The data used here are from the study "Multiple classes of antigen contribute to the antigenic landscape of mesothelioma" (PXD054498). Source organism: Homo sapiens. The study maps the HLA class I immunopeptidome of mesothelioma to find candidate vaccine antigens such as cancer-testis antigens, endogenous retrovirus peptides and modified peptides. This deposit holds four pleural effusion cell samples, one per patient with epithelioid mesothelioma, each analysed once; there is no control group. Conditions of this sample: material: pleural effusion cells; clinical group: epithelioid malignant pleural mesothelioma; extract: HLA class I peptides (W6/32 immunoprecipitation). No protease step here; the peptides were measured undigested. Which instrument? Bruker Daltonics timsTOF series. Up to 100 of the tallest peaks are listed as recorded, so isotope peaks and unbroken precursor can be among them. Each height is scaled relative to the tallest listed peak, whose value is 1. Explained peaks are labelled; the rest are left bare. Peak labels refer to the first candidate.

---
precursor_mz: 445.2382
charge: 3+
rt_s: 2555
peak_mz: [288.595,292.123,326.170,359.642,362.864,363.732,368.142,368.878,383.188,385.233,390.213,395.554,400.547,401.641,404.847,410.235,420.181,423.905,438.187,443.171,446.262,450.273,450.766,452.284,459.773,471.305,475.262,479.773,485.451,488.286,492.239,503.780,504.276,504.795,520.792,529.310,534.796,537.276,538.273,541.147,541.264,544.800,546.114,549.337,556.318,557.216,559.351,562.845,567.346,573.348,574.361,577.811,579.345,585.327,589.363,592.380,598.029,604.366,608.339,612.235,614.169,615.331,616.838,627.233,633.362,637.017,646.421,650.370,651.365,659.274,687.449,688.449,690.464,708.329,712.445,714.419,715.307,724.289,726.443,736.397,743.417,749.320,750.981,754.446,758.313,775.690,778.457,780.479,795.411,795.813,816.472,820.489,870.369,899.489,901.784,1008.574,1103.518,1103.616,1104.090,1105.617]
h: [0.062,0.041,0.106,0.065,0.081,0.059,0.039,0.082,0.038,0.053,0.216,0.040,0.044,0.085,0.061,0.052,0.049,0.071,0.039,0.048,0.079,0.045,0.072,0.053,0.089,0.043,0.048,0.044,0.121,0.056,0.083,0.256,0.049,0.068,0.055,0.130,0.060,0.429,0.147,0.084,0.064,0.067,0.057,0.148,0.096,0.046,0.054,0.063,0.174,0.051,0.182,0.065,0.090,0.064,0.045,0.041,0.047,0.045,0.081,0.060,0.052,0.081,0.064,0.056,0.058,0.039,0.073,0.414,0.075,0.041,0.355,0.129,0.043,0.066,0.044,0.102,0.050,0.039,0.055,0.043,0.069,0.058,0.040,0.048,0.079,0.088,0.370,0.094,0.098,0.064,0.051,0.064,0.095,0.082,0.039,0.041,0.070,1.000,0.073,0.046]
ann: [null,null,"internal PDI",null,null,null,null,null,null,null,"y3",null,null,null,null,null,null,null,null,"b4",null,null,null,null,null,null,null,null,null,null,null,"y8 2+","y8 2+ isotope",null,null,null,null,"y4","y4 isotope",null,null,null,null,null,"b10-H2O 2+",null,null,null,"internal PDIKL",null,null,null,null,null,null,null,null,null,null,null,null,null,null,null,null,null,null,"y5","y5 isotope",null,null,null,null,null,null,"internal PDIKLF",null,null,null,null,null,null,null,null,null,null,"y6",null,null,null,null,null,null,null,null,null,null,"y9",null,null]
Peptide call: ETPDIKLFGKW, 0.98
Monoisotopic mass: 1332.7078 Da; Mass error: -11.2 ppm; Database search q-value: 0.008; Source protein: Small ribosomal subunit protein uS7 (RPS5, P46782); Location: 13-23; Taxon: Homo sapiens